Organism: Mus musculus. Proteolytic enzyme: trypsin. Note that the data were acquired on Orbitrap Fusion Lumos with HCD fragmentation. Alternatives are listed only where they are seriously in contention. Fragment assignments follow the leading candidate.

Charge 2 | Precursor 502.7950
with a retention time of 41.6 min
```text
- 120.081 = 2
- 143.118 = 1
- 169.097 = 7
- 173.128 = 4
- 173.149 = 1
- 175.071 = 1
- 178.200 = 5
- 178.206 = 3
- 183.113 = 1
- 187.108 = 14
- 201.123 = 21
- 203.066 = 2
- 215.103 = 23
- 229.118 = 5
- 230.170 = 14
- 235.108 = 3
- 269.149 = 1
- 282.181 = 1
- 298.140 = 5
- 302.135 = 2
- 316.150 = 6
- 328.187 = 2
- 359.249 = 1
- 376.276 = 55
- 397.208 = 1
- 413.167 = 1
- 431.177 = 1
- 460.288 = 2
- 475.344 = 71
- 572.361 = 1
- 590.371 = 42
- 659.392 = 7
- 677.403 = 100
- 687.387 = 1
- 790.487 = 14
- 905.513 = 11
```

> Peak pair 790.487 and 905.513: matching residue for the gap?
The gap is 115.026, which matches aspartate (D), residue mass 115.027.

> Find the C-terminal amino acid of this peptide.
Lysine (K)

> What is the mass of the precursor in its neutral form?
Multiplying (m/z − 1.00728) by 2 gives a neutral mass of 1003.575 Da.

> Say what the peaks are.
y1+ +K[TMT6plex]: 376.276
y2+ +V: 475.344
y3+ +D: 590.371
y4+ +S: 677.403
y5+ +I: 790.487
y6+ +D: 905.513
b2+ +VD: 215.103
b3+ +I: 328.187
y1-NH3+: 359.249
y3-H2O+: 572.361
y4-H2O+: 659.392
b4-H2O+: 397.208
a2+: 187.108
int(IS-CO): 173.128
int(SD-CO): 175.071
int(IS-H2O): 183.113
int(IS): 201.123
int(SD): 203.066
int(DI): 229.118
int(DIS-H2O): 298.140
int(SDV): 302.135
int(DIS): 316.150
int(DISD): 431.177
cleaved tag: 230.170

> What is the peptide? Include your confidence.
  VDISDVK[TMT6plex], very strong